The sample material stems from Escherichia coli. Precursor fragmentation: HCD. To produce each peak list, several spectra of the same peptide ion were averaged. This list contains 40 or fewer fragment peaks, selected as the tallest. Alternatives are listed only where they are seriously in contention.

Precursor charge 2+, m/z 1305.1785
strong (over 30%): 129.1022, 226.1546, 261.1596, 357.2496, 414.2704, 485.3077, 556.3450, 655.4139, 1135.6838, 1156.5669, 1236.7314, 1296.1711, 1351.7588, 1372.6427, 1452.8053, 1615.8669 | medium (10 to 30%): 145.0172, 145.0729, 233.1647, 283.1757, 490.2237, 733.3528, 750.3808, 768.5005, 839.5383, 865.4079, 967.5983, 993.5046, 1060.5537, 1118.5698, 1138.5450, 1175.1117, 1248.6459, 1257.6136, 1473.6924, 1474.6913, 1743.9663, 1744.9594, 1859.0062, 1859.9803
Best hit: LFIDN[Deamidated]FDKYTDTPAGAALVAAGPKL, 99%
Monoisotopic mass: 2608.3425 Da; Explained intensity: 75%; Backbone bonds with an ion: 18 of 24; Protein: Phosphoenolpyruvate carboxykinase (ATP) (pckA, P22259); Residues: 516-540; Organism: Escherichia coli; Residues the ladder does not order: D4-F6, P13-A14, G15-A16, P23-L25
Matched peaks: 357.2496 = y3+, 414.2704 = y4+, 485.3077 = y5+, 556.3450 = y6+, 655.4139 = y7+, 768.5005 = y8+, 839.5383 = y9+, 967.5983 = y11+, 1135.6838 = y13+, 1236.7314 = y14+, 1351.7588 = y15+, 1452.8053 = y16+, 1615.8669 = y17+, 1743.9663 = y18+, 1859.0062 = y19+, 1118.5698 = y22++, 1175.1117 = y23++, 1248.6459 = y24++, 261.1596 = b2+, 733.3528 = b6-H2O+, 233.1647 = a2+, 1296.1711 = parent-H2O++, 226.1546 = internal-PK, 283.1757 = internal-GPK, 1744.9594 = y18+ 13C, 1859.9803 = y19+ 13C